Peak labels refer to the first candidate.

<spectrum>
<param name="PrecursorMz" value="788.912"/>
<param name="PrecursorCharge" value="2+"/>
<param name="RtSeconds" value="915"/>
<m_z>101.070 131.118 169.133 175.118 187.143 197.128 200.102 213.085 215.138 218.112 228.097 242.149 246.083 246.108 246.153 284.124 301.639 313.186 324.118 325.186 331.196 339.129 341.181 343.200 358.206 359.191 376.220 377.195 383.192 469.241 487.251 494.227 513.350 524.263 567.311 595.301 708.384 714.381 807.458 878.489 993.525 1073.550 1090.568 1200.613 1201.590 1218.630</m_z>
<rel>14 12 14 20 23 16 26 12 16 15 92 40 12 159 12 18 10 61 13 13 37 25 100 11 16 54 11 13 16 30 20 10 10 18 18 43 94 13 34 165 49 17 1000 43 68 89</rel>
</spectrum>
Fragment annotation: 175.118 = y1 | 246.153 = y2 | 377.195 = y3 | 524.263 = y4 | 595.301 = y5 | 708.384 = y6 | 807.458 = y7 | 878.489 = y8 | 993.525 = y9 | 1090.568 = y10 | 1218.630 = y11 | 246.108 = b3 | 359.191 = b4 | 487.251 = b5 | 1200.613 = b12 | 1073.550 = y10-NH3 | 1201.590 = y11-NH3 | 228.097 = b3-H2O | 341.181 = b4-H2O | 469.241 = b5-H2O | 218.112 = a3 | 331.196 = a4 | 187.143 = internal TL-CO | 197.128 = internal TL-H2O | 213.085 = internal PD | 215.138 = internal TL | 242.149 = internal LQ | 284.124 = internal PDA | 325.186 = internal TLQ-H2O | 343.200 = internal TLQ | 383.192 = internal PDAV | 567.311 = internal PDAVLA | 101.070 = Q immonium
Leading candidate: SGTLQPDAVLAFMAR (very high)
Chemical formula: C69H113N19O21S | Theoretical neutral mass: 1575.8079 Da | Bond coverage: 12 of 14 | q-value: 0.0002 | Observed mass: 1575.809 Da

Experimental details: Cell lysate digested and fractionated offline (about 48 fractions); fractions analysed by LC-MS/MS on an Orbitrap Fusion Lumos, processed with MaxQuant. Digest: trypsin. Acquired on Orbitrap Fusion Lumos.